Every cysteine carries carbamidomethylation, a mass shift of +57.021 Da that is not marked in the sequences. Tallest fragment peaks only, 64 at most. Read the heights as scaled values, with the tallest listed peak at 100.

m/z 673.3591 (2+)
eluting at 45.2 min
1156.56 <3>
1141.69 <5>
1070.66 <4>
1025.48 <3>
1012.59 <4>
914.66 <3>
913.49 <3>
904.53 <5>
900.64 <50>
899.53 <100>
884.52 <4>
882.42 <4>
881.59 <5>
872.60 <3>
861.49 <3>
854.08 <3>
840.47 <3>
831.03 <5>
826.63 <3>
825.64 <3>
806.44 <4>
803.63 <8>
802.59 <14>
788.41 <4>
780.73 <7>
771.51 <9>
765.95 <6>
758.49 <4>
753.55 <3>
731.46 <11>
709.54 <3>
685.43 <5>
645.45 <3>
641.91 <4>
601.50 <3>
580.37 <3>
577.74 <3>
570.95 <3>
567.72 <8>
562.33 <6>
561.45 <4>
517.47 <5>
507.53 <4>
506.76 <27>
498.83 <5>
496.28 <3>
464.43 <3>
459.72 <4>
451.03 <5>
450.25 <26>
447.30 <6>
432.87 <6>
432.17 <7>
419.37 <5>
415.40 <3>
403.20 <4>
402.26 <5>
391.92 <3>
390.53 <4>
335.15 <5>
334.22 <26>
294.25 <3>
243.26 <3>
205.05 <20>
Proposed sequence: GFELPAGIEREK
Confidence: 99%
PTMs: none | Cleavages seen: 8 of 11 | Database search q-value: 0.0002 | Order not shown by the fragments: G1-F2, G7-I8, E11-K12
Matched peaks:
ion	m/z
b2	205.05
b3	334.22
a4	419.37
b4	447.30
y8²⁺	450.25
y9²⁺	506.76
y4	561.45
y6	731.46
y7	802.59
y7 M+1	803.63
y8-H2O	881.59
y8	899.53
y8 M+1	900.64
b9	914.66
y9	1012.59
b10	1070.66
y10	1141.69

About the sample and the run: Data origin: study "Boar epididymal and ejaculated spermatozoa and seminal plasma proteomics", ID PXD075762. Origin (species): Sus scrofa domesticus. The study characterises the proteomes of boar epididymal spermatozoa, ejaculated spermatozoa and seminal plasma to identify seminal plasma proteins bound to ejaculated sperm. Pooled samples from several boars were separated by SDS-PAGE into 20 gel bands each, and each band was analysed by nanoLC-MS/MS, in technical triplicate for the sperm samples. Recorded for this sample: strain: Pietrain; material: epididymal spermatozoa; health: mature fertile; fraction: gel band 15; extract: SDS extraction, SDS-PAGE in-gel tryptic digest. Enzyme: trypsin. The peptide ions were fragmented by CID; the mass spectrometer was LTQ Orbitrap Velos. Fragment m/z values are accurate only to about 0.5.